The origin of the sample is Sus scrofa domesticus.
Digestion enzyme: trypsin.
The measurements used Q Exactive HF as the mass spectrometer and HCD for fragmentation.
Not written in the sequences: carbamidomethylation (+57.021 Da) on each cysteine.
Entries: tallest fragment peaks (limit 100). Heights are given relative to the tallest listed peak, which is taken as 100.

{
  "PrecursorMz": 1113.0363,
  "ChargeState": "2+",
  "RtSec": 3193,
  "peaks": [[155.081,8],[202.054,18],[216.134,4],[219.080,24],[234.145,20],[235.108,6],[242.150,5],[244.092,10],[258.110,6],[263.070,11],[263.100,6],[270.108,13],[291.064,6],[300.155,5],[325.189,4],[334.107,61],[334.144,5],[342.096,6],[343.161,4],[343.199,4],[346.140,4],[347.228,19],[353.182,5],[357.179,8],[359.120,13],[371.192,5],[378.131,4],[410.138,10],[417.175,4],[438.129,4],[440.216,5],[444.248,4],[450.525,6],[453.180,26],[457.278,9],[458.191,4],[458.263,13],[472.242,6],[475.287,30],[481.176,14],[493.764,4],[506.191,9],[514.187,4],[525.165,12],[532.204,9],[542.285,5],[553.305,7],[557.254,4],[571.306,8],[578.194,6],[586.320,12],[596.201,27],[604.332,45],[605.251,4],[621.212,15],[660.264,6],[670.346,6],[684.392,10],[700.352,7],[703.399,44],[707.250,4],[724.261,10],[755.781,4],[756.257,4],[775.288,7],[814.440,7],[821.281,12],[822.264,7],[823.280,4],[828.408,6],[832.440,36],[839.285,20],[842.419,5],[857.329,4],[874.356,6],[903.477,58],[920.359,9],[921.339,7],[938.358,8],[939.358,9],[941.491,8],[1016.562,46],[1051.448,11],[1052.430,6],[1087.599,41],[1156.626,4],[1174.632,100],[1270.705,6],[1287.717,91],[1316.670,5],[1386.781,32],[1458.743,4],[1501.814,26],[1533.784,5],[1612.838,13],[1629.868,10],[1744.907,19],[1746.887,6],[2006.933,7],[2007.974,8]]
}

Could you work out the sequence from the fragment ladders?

The precursor's neutral mass is 2224.058 Da, given m/z 1113.0363 and charge 2+.

Reading the y ions from the C-terminus, with water plus a proton (19.018) as the start:
y2 234.145: +215.127 = a gap, perhaps K + S
y3 347.228: +113.083 = L/I
y4 475.287: +128.059 = Q
y5 604.332: +129.045 = E
y6 703.399: +99.067 = V
y7 832.440: +129.041 = E
y8 903.477: +71.037 = A
y9 1016.562: +113.085 = L/I
y10 1087.599: +71.037 = A
y11 1174.632: +87.033 = S
y12 1287.717: +113.085 = L/I
y13 1386.781: +99.064 = V
y14 1501.814: +115.033 = D
y15 1629.868: +128.054 = Q
y16 1744.907: +115.039 = D
From the last y ion to the whole peptide (MH+): 480.16 = a gap of unknown composition

b series from the N-terminal end, starting value H+ (1.007):
b2 219.080: +218.073 = a gap, perhaps A + M(+15.99), or M + S
b3 334.107: +115.027 = D
b4 481.176: +147.069 = F
b5 596.201: +115.025 = D
b6 724.261: +128.060 = Q
b7 839.285: +115.024 = D
b8 938.358: +99.073 = V
b9 1051.448: +113.090 = L/I

Partial sequence: [218.073]DFDQDVLSALAEVEQL[215.127]. Read L as L or I.

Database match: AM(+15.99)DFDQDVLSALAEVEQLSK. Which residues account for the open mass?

218.073: AM(+15.99), 218.073 by calculation
215.127: SK, 215.127 by calculation
The whole peptide comes to 2224.057 Da, against 2224.058 measured.

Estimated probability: 0.99
Matched peaks:
  155.081 b2-64
  216.134 y2-18
  219.080 b2
  234.145 y2
  235.108 int DF-28
  242.150 int QL
  244.092 int DQ
  258.110 int EQ
  263.070 int M(+15.99)D
  263.100 int DF
  270.108 b3-64
  300.155 int AEV
  334.107 b3
  343.161 int QDV
  343.199 int SALA
  347.228 y3
  353.182 int EQL-18
  357.179 int VEQ
  359.120 int DQD
  371.192 int EQL
  378.131 int DFD
  410.138 int M(+15.99)DF
  417.175 b4-64
  453.180 a4
  457.278 y4-18
  458.191 int DQDV
  458.263 y4-17
  475.287 y4
  481.176 b4
  506.191 int DFDQ
  525.165 int M(+15.99)DFD
  532.204 b5-64
  578.194 b5-18
  586.320 y5-18
  596.201 b5
  604.332 y5
  660.264 b6-64
  703.399 y6
  724.261 b6
  775.288 b7-64
  821.281 b7-18
  822.264 b7-17
  832.440 y7
  839.285 b7
  874.356 b8-64
  903.477 y8
  938.358 b8
  939.358 b8 M+1
  1016.562 y9
  1051.448 b9
  1087.599 y10
  1156.626 y11-18
  1174.632 y11
  1287.717 y12
  1386.781 y13
  1501.814 y14
  1612.838 y15-17
  1629.868 y15
  1744.907 y16